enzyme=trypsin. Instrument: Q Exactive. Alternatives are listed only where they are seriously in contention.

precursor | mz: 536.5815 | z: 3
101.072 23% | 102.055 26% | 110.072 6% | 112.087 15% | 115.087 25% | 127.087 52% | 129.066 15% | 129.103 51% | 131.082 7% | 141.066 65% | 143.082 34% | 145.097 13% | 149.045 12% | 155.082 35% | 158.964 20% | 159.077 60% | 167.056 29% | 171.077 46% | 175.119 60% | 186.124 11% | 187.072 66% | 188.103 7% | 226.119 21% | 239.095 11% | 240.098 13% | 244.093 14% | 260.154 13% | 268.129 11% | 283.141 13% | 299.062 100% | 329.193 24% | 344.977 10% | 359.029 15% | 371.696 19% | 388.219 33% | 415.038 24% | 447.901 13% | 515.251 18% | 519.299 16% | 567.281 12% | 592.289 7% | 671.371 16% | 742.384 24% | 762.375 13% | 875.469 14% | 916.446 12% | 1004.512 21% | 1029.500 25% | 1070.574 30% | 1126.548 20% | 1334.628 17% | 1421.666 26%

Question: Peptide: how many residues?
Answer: Residues: 15.

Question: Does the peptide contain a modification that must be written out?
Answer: No modifications to list.

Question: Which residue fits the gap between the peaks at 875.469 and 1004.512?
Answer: A residue mass of 129.043, that of glutamate (E), matches the observed gap of 129.043.

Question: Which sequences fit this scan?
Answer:
1. ADSSNEEAVADTSRR | very strong

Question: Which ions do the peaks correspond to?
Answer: 102.055 is imm E; 112.087 is imm R-NH3; 159.077 is a2; 175.119 is y1; 187.072 is b2; 260.154 is y4^2; 519.299 is y4; 567.281 is y10^2; 875.469 is y8; 1004.512 is y9; 1334.628 is y12; 1421.666 is y13

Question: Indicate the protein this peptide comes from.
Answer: Laminin subunit alpha-4 (LAMA4, F6ZDJ2), residues 687 to 701.

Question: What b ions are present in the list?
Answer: b2.

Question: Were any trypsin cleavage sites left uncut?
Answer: Cleavage was missed after R14, for a total of 1.

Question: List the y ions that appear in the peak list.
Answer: y1, y4, y8, y9, y10, y12 and y13.